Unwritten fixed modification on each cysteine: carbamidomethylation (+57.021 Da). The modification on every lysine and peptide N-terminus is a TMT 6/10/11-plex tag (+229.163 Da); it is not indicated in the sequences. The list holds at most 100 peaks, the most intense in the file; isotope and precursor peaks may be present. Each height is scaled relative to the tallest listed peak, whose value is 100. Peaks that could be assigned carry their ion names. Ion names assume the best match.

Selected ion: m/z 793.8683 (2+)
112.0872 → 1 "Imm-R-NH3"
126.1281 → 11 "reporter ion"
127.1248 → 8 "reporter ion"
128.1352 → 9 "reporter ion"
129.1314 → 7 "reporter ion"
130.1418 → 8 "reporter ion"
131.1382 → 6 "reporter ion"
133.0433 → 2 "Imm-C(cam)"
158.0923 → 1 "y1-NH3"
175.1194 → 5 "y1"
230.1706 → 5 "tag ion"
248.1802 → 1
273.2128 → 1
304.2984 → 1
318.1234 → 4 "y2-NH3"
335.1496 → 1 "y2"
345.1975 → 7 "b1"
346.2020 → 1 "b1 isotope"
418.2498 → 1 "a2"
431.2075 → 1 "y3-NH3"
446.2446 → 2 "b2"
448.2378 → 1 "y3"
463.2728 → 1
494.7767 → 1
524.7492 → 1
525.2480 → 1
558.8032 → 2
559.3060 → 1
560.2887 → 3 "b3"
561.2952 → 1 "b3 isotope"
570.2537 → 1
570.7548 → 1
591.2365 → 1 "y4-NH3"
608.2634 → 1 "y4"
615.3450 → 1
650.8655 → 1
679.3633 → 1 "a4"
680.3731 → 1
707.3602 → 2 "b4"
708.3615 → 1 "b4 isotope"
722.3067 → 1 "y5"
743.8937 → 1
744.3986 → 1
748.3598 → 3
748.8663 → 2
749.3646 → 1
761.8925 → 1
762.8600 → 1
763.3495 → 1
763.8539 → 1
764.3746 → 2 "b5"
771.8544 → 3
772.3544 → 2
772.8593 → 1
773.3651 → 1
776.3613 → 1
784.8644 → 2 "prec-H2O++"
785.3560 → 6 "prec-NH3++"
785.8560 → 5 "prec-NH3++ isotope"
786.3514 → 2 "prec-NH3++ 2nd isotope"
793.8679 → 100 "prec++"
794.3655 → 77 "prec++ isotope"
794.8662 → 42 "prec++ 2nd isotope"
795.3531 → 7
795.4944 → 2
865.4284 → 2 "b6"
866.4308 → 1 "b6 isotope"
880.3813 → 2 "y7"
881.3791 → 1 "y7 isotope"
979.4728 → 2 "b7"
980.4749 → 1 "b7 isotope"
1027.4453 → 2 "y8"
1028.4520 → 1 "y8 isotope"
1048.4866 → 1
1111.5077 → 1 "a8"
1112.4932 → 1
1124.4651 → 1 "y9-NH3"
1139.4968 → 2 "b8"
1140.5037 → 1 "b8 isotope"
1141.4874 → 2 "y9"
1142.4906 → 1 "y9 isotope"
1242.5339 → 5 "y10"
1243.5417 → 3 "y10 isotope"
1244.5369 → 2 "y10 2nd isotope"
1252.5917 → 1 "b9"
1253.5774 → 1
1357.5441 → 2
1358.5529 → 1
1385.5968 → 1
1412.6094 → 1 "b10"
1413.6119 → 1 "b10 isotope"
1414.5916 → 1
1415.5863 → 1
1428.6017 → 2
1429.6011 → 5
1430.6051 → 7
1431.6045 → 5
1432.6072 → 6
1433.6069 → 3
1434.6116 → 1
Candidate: DTNFGTNCICR
Match confidence: 99%
Modifications: only the fixed ones
Chemical formula: C61[13C]4H104N19[15N]O22S2
Theoretical neutral mass: 1585.7180 Da
Precursor mass error: +2.5 ppm
Explained intensity: 82%
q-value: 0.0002
Taxon: Rattus norvegicus
Order not shown by the fragments: none

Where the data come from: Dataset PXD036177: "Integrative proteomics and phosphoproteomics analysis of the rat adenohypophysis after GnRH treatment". Derived from Rattus norvegicus. Conditions of this sample: material: adenohypophysis; multiplexed conditions: negative control and GnRH (gonadorelin) treated. The proteins had been digested by trypsin. Run on Q Exactive HF, fragmented with HCD.